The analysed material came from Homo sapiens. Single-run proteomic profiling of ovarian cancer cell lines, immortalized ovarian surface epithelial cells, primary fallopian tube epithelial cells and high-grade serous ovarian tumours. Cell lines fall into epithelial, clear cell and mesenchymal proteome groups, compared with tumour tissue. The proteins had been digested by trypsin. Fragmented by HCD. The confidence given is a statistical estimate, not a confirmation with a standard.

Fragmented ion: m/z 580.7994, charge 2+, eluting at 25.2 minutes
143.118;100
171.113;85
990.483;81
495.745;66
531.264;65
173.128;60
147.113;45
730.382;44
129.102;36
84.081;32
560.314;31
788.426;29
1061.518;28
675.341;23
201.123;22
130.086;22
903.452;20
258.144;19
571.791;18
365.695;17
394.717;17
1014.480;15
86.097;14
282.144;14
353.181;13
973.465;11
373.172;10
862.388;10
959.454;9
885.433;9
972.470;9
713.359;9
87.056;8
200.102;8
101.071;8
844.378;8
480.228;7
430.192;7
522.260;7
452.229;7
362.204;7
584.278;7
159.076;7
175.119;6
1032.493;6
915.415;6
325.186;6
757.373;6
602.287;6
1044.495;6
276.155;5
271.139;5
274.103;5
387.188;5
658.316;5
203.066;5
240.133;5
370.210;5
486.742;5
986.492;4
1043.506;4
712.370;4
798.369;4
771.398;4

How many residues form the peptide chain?
Residues: 10.

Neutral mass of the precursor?
1159.584 Da, from (m/z − 1.00728) × 2.

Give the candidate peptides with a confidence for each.
#1 VASDLDRQEK [high, 99%]

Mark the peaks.
147.113 y1+, 276.155 y2+, 560.314 y4+, 675.341 y5+, 788.426 y6+, 394.717 y6++, 903.452 y7+, 452.229 y7++, 990.483 y8+, 495.745 y8++, 1061.518 y9+, 531.264 y9++, 171.113 b2+, 258.144 b3+, 373.172 b4+, 885.433 b8+, 1014.480 b9+, 129.102 y1-H2O+, 130.086 y1-NH3+, 387.188 y3-NH3+, 658.316 y5-NH3+, 771.398 y6-NH3+, 972.470 y8-H2O+, 973.465 y8-NH3+, 486.742 y8-H2O++, 1043.506 y9-H2O+, 1044.495 y9-NH3+, 522.260 y9-H2O++, 240.133 b3-H2O+, 143.118 a2+, 986.492 a9+, 571.791 parent-H2O++, 159.076 internal AS, 203.066 internal SD, 274.103 internal ASD, 84.081 immonium K-NH3, 86.097 immonium L/I, 101.071 immonium Q

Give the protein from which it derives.
Periplakin (PPL, O60437), residues 514 to 523.

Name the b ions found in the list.
b2, b3, b4, b8 and b9.

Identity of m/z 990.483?
m/z 990.483 represents y8+, namely the last 8 residues (SDLDRQEK), charge 1+.